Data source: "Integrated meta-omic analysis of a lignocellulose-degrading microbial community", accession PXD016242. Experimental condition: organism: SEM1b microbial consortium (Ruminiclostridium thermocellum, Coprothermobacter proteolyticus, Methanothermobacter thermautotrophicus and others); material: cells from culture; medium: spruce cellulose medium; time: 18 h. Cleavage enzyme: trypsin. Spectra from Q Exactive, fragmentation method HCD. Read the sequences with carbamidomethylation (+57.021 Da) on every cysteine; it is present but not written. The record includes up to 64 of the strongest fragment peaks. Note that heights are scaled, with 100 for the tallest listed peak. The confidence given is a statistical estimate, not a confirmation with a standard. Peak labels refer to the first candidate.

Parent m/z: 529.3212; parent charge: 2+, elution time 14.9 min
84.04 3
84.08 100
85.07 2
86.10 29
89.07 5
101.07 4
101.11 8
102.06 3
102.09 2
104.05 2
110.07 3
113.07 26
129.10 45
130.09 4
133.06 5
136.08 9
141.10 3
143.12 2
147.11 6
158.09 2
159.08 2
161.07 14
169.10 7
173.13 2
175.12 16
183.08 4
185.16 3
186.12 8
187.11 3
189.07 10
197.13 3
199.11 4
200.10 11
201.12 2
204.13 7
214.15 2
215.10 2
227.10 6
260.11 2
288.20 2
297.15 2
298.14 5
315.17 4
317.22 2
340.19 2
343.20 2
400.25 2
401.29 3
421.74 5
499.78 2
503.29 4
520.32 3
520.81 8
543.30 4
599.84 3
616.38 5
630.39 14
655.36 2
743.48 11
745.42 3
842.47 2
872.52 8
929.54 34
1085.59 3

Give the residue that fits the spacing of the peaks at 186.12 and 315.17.
A difference of 129.05 is observed; it matches glutamate (E), residue mass 129.04.

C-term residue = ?
Arginine, R.

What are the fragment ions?
84.04 → imm(E-H2O)
84.08 → imm(K-NH3)
86.10 → imm(L/I)
101.07 → imm(Q)
101.11 → a1
102.06 → imm(E)
158.09 → y1-NH3
169.10 → b2-NH3
175.12 → y1
186.12 → b2
288.20 → y2
297.15 → b3-H2O
298.14 → b3-NH3
315.17 → b3
343.20 → int(LTQ)
401.29 → y3
520.32 → p-H2O^2+
520.81 → p-NH3^2+
630.39 → y5
743.48 → y6
872.52 → y7
929.54 → y8

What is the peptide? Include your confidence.
KGELTQILR (prob. 99%)

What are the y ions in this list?
y1, y2, y3, y5, y6, y7 and y8.

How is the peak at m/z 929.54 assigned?
Peak m/z 929.54 -> y8: the last 8 residues (GELTQILR), charge 1+.

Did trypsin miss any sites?
Yes, 1; the enzyme did not cut after K1.

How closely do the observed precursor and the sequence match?
Theory gives m/z 529.3218; the error is then -1.2 ppm.